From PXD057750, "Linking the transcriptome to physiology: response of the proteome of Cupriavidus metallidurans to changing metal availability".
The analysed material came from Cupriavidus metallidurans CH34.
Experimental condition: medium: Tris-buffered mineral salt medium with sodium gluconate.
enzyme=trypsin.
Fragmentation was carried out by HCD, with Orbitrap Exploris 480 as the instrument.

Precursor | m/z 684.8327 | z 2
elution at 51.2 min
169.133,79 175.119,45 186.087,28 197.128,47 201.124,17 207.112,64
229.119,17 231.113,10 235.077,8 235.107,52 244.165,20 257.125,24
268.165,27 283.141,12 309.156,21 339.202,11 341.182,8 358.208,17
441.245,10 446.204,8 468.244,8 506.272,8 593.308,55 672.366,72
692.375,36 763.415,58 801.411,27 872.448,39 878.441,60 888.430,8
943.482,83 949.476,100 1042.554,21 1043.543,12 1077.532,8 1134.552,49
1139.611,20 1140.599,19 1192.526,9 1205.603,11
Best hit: YAGQADAVSTVMR - 99%
Modifications: none | Elemental formula: C57H93N17O20S | Theoretical neutral mass: 1367.6503 Da | Error: +0.4 ppm | Bond coverage: 10 of 12 | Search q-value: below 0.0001 | From protein: Sulfite:cytochrome c oxidoreductase subunit B (sorB, Q1LDM2) | Organism: Cupriavidus metallidurans
Explained peaks: y1 = 175.119, internal-GQ = 186.087, internal-TV = 201.124, a2 = 207.112, b2 = 235.107, internal-AGQ = 257.125, y4 = 506.272, y5 = 593.308, y6 = 692.375, y7 = 763.415, y8 = 878.441, y9 = 949.476, y10 = 1077.532, y11 = 1134.552, y12 = 1205.603
Likely interfering peptide: VEPVAAEPSIAER/2 at m/z 684.36, with b2 = 229.119, y6 = 672.366, y7 = 801.411, y8 = 872.448, y9 = 943.482, y10 = 1042.554, y11 = 1139.611